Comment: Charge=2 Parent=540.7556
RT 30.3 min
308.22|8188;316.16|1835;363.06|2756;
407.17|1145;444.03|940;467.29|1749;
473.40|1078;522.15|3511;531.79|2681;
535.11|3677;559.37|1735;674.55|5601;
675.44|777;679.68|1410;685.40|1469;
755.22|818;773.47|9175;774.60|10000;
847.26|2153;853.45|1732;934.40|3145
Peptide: FC[Carbamidomethyl]VDPVESK
Estimated probability: 0.99
Competing matches: -
PTMs: carbamidomethylation on C2
Explained intensity: 65%
Bonds covered: 7 of 8
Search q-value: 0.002
Protein: MACPF domain-containing protein NSL1 (NSL1, Q9SGN6)
Protein's organism: Arabidopsis thaliana
Marked peaks:
308.22 → b2
363.06 → y3
407.17 → b3
467.29 → y8 2+
522.15 → b4
531.79 → precursor-H2O 2+
559.37 → y5
674.55 → y6
675.44 → y6 isotope
773.47 → y7
847.26 → b7
934.40 → b8

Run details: Sample organism: Arabidopsis thaliana. Sample conditions: extract: anti-GFP immunoprecipitation. The peptides result from digestion with trypsin. Spectra were acquired on Orbitrap Fusion. Fragment tolerance: 0.5 m/z.